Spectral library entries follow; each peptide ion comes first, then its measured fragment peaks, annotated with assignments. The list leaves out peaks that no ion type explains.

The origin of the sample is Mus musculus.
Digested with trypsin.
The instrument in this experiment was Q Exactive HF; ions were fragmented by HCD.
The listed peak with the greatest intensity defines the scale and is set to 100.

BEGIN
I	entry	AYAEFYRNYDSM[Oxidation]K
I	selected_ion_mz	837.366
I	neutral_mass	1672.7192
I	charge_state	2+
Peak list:
104.053(16) <Imm-M>
129.102(70) <y1-H2O>
130.086(48) <y1-NH3>
136.076(57) <Imm-Y>
147.113(81) <y1>
201.086(17) <AE internal>
207.113(100) <a2>
230.149(15) <y2-CH4SO>
235.107(79) <b2>
278.152(20) <a3>
294.146(16) <y2>
306.145(35) <b3>
381.179(33) <y3>
435.184(20) <b4>
620.269(14) <y9²⁺>
688.312(22) <y11-CH4SO²⁺>
720.308(24) <y11²⁺>
769.845(10) <y12-CH4SO²⁺>
770.345(12) <y12-CH4SO²⁺+i>
801.837(16) <y12²⁺>
828.358(19) <prec-H2O²⁺>
828.861(22) <prec-NH3²⁺>
901.407(12) <b7>
929.399(12) <y7>
1015.452(10) <b8>
1075.446(10) <y8-NH3>
1092.464(13) <y8>
1175.532(17) <y9-CH4SO>
1178.512(12) <b9>
1222.509(11) <y9-NH3>
1239.529(16) <y9>
1293.553(73) <b10>
1304.582(10) <y10-CH4SO>
1368.583(12) <y10>
1375.613(14) <y11-CH4SO>
1380.565(20) <b11>
1439.603(17) <y11>
1527.601(15) <b12>
END
Confidence in the match: 99%

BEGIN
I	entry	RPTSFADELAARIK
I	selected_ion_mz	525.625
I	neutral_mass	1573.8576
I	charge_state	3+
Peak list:
102.055(30) <Imm-E>
120.081(100) <Imm-F>
129.102(30) <y1-H2O>
130.086(32) <y1-NH3>
147.113(56) <y1>
442.241(9) <b4>
487.335(23) <y4>
558.373(63) <y5>
589.310(24) <b5>
660.344(16) <b6>
671.455(24) <y6>
775.370(34) <b7>
END
Confidence in the match: 99%

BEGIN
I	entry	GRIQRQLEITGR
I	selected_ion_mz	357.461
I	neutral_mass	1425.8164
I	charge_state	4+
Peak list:
102.055(23) <Imm-E>
175.119(32) <y1>
232.141(40) <y2>
306.190(18) <b5²⁺>
327.214(16) <b3>
333.188(61) <y3>
370.220(34) <b6²⁺>
426.761(34) <b7²⁺>
446.274(26) <y4>
477.783(34) <y8-H2O²⁺>
491.285(100) <b8²⁺>
594.342(14) <b5-NH3>
END
Confidence in the match: 99%

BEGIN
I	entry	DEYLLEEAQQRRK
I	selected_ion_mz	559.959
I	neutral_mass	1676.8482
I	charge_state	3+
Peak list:
101.071(5) <Imm-Q>
102.055(8) <Imm-E>
129.102(9) <y1-H2O>
130.086(5) <y1-NH3>
136.076(75) <Imm-Y>
147.112(11) <y1>
217.082(58) <a2>
245.077(66) <b2>
249.159(18) <YL-CO internal>
277.155(8) <YL internal>
393.742(9) <y6²⁺>
408.141(18) <b3>
458.260(14) <y7²⁺>
513.773(4) <y8-H2O²⁺>
514.267(7) <y8-NH3²⁺>
521.226(4) <b4>
522.781(36) <y8²⁺>
570.319(4) <y9-H2O²⁺>
570.810(10) <y9-NH3²⁺>
579.323(100) <y9²⁺>
626.859(4) <y10-H2O²⁺>
627.351(9) <y10-NH3²⁺>
635.865(80) <y10²⁺>
708.385(4) <y11-H2O²⁺>
708.885(11) <y11-NH3²⁺>
717.396(99) <y11²⁺>
END
Confidence in the match: 99%

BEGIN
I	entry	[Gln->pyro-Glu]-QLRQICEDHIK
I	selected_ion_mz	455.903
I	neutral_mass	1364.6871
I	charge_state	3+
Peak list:
101.071(11) <Imm-Q>
102.055(18) <Imm-E>
110.072(53) <Imm-H>
129.102(45) <y1-H2O>
130.086(31) <y1-NH3>
147.113(53) <y1>
197.128(20) <a2>
260.195(13) <y2>
353.229(10) <a3>
354.678(11) <b6-NH3²⁺>
364.124(9) <EDH-H2O internal>
381.224(35) <b3>
382.136(11) <EDH internal>
397.256(11) <y3>
398.253(17) <LRQ internal>
481.285(25) <a4>
485.145(23) <CEDH internal>
509.283(100) <b4>
512.283(19) <y4>
623.319(9) <y5-H2O>
641.326(16) <y5>
744.332(35) <y6>
END
Confidence in the match: 99%